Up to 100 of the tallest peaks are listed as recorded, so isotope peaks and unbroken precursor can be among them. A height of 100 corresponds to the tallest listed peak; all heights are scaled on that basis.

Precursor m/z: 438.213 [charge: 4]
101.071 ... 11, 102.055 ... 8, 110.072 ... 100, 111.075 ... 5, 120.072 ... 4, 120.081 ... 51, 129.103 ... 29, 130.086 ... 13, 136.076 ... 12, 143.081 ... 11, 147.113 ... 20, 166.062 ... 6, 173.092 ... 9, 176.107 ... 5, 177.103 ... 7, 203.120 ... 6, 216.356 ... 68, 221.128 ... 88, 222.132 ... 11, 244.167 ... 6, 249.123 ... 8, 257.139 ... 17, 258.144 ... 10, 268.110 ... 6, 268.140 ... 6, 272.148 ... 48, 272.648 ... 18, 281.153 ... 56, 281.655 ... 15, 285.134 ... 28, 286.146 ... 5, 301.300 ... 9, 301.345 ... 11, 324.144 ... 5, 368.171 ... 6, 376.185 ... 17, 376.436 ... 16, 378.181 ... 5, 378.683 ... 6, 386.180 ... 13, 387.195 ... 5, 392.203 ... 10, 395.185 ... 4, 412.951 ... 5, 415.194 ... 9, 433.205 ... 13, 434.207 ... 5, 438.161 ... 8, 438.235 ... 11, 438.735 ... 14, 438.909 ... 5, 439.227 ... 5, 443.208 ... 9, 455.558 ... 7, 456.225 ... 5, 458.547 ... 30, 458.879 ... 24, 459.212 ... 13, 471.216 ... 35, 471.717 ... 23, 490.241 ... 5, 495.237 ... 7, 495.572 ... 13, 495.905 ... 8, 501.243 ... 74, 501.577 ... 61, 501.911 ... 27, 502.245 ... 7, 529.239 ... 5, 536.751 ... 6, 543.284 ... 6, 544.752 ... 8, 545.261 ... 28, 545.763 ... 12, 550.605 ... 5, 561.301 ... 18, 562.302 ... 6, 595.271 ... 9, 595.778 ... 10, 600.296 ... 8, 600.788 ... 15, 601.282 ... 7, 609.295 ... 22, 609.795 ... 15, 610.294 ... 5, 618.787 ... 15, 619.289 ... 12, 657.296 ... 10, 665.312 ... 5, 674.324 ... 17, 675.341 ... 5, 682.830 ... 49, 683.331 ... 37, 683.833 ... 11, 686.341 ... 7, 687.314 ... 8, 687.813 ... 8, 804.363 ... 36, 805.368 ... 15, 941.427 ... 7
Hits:
1. TFHFQARDADEREK	very high
PTMs: none
Bonds covered: 7 of 13
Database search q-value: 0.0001
Protein match: Oxysterol-binding protein-related protein 9 (Osbpl9, A2A8Z1)
Residues: 76-89
Organism: Mus musculus
Matched peaks:
- imm Q, 101.07
- imm E, 102.06
- imm H, 110.07
- imm H isotope, 111.08
- imm F, 120.08
- y1-H2O, 129.10
- y1-NH3, 130.09
- y1, 147.11
- a2, 221.13
- a2 isotope, 222.13
- b2, 249.12
- int(FH-CO), 257.14
- y2-H2O, 258.14
- y4-H2O++, 272.15
- y4-H2O++ isotope, 272.65
- y4++, 281.15
- y4++ isotope, 281.66
- int(FH), 285.13
- b3-H2O, 368.17
- y12++++, 376.19
- y12++++ isotope, 376.44
- b3, 386.18
- y13++++, 412.95
- int(ERE), 415.19
- y11+++, 455.56
- y12+++, 501.24
- y12+++ isotope, 501.58
- y12+++ 2nd isotope, 501.91
- y12+++ 3rd isotope, 502.25
- b9-NH3++, 529.24
- y9-NH3++, 536.75
- y4-H2O, 543.28
- y9++, 545.26
- y9++ isotope, 545.76
- y4, 561.30
- y4 isotope, 562.30
- b10++, 595.27
- y10-H2O++, 600.30
- y10-NH3++, 600.79
- y10++, 609.30
- y10++ isotope, 609.80
- y10++ 2nd isotope, 610.29
- y11-NH3++, 674.32
- y11++, 682.83
- y11++ isotope, 683.33
- y11++ 2nd isotope, 683.83

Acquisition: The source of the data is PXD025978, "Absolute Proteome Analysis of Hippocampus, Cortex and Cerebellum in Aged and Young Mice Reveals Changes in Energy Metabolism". The sample was prepared from Mus musculus. Sample conditions: strain: C57BL/10J; extract: SDS lysate, MED FASP LysC and trypsin digest. Proteins were cut into peptides with trypsin. Note that the data were acquired on Q Exactive HF with HCD fragmentation.